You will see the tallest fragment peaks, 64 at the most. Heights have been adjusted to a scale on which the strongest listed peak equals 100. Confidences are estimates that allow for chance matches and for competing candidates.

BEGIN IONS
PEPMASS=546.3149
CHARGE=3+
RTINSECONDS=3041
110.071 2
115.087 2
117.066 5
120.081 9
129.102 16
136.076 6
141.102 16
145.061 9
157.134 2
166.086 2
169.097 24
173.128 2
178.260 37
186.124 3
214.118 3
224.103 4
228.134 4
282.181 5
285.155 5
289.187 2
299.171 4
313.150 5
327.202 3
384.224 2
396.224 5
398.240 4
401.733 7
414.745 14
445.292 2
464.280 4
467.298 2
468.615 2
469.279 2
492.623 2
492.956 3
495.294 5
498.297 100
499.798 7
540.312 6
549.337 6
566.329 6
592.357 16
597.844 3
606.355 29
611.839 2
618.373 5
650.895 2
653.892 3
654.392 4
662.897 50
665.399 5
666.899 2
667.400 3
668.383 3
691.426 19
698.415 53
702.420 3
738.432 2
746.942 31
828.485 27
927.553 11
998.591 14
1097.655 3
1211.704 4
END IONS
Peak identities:
mz,ion
289.187,y3+
445.292,y4+
592.357,y5+
691.426,y6+
828.485,y7+
414.745,y7++
927.553,y8+
464.280,y8++
998.591,y9+
499.798,y9++
1097.655,y10+
549.337,y10++
1211.704,y11+
606.355,y11++
662.897,y12++
698.415,y13++
746.942,y14++
498.297,y14+++
145.061,b2+
313.150,b4+
597.844,y11-NH3++
738.432,y14-NH3++
224.103,b3-H2O+
117.066,a2+
214.118,a3+
285.155,a4+
540.312,prec-H2O+++
141.102,int PA-CO
169.097,int PA
228.134,int IN
282.181,int PAI
299.171,int AIN
327.202,int INV
384.224,int NVAV
396.224,int PAIN
398.240,int AINV
495.294,int PAINV
566.329,int PAINVA
110.071,immonium H
120.081,immonium F
Sequence: GSPAINVAVHVFRKAA (0.99)
Elemental formula: C74H121N23O19
Calculated monoisotopic mass: 1635.9209 Da
Error: +1.2 ppm
Explained intensity: 81%
Backbone bonds with an ion: 12 of 15
Protein's organism: Homo sapiens
Neutral mass: 1635.923 Da

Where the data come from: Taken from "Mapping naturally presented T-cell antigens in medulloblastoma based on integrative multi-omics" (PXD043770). The sample was sourced from Homo sapiens. Conditions of this sample: material: brain tumor tissue; clinical group: medulloblastoma; extract: HLA class II immunoprecipitation (Tü39 and L243). Digestion enzyme: none used. How were the spectra acquired? On Orbitrap Fusion Lumos, using HCD.